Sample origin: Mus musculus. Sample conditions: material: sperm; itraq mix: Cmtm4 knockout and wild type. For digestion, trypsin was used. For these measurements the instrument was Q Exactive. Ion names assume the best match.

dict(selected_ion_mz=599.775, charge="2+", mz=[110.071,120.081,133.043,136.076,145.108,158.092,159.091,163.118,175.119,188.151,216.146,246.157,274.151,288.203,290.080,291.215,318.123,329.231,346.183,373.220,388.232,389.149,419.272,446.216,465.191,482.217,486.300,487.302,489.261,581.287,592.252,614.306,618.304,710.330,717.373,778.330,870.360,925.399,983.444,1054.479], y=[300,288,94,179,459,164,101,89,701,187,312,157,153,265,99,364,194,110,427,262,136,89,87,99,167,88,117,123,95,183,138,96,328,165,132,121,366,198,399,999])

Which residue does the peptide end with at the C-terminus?
R, arginine.

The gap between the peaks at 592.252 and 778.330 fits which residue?
A residue mass of 186.079, that of tryptophan (W), matches the observed gap of 186.078.

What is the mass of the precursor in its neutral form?
The value is 1197.535 Da, the product of (m/z − 1.00728) and 2.

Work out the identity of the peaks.
| m/z | ion |
|---|---|
| 175.119 | y1 |
| 145.108 | whole tag |
| 346.183 | y3 |
| 120.081 | imm(F) |
| 925.399 | y7 |
| 158.092 | y1-NH3 |
| 246.157 | a1 |
| 274.151 | b1 |
| 592.252 | y5 |
| 778.330 | y6 |
| 159.091 | imm(W) |

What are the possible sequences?
[iTRAQ4plex]-EFWMDGNR
Reliability: secure

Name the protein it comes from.
Erbin (Erbin, Q80TH2), residues 211 to 218.

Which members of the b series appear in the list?
b1.

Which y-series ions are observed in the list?
y1, y3, y5, y6 and y7.

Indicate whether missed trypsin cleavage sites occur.
None present.